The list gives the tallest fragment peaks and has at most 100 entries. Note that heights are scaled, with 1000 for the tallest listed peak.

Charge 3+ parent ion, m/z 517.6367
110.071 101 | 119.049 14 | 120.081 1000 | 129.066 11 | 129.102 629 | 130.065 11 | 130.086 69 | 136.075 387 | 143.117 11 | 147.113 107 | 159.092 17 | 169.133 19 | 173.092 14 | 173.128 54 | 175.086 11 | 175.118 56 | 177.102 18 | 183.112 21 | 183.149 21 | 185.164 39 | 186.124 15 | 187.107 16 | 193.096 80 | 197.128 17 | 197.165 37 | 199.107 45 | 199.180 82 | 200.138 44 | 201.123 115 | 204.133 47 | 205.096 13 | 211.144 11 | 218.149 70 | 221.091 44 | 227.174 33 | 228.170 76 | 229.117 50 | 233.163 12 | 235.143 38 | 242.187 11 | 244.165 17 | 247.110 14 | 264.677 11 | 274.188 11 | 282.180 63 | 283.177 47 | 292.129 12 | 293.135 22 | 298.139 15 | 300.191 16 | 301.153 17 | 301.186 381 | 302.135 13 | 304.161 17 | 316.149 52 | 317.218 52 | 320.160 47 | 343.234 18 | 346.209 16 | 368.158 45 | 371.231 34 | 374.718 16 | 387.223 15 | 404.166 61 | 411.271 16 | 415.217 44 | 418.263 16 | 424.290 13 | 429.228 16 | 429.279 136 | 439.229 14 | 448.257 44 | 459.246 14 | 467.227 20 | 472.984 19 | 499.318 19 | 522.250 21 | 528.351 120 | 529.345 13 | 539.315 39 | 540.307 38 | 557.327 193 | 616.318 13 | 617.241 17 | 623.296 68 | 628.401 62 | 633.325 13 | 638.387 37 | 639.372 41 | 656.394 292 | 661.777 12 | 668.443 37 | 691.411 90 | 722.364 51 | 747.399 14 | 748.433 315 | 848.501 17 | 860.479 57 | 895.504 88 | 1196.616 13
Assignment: KLLSDVFGYVKPGK
Conf.: 0.99
PTMs: none | Elemental formula: C74H119N17O19 | Precursor error: +0.9 ppm | Explained intensity: 79% | Source protein: ATP-dependent permease PDR12 (PDR12, Q02785) | Species: Saccharomyces cerevisiae | Precursor neutral mass: 1549.888 Da
Peak identities: {"120.081": "immonium F", "129.102": "y1-H2O+", "130.086": "y1-NH3+", "136.075": "immonium Y", "147.113": "y1+", "169.133": "b3-H2O++", "173.128": "int(LS-CO)", "177.102": "int(FG-CO)", "183.112": "int(LS-H2O)", "186.124": "y2-H2O+", "187.107": "y2-NH3+", "193.096": "int(GY-CO)", "199.180": "int(LL-CO)", "201.123": "int(LS)", "204.133": "y2+", "205.096": "int(FG)", "221.091": "int(GY)", "227.174": "int(LL)", "228.170": "int(VK)", "242.187": "b2+", "264.677": "y5++", "283.177": "y3-H2O+", "298.139": "int(LSD-H2O)", "301.186": "y3+", "302.135": "int(SDV)", "316.149": "int(LSD)", "320.160": "int(GYV)", "346.209": "y6++", "368.158": "int(FGY)", "374.718": "y7++", "411.271": "y4-H2O+", "415.217": "int(LSDV)", "424.290": "b4-H2O+", "429.279": "y4+", "448.257": "y8++", "467.227": "int(VFGY)", "528.351": "y5+", "539.315": "b5-H2O+", "540.307": "b5-NH3+", "557.327": "b5+", "628.401": "a6+", "638.387": "b6-H2O+", "639.372": "b6-NH3+", "656.394": "b6+", "691.411": "y6+", "748.433": "y7+", "860.479": "b8+", "895.504": "y8+", "1196.616": "y11+"}

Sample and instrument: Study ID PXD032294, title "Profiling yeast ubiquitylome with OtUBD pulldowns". The sample was sourced from Saccharomyces cerevisiae. Recorded for this sample: material: whole cell lysate, affinity pulldown eluate; medium: YPD; time: mid-exponential phase. The proteins underwent trypsin digestion. Acquisition was done on Q Exactive.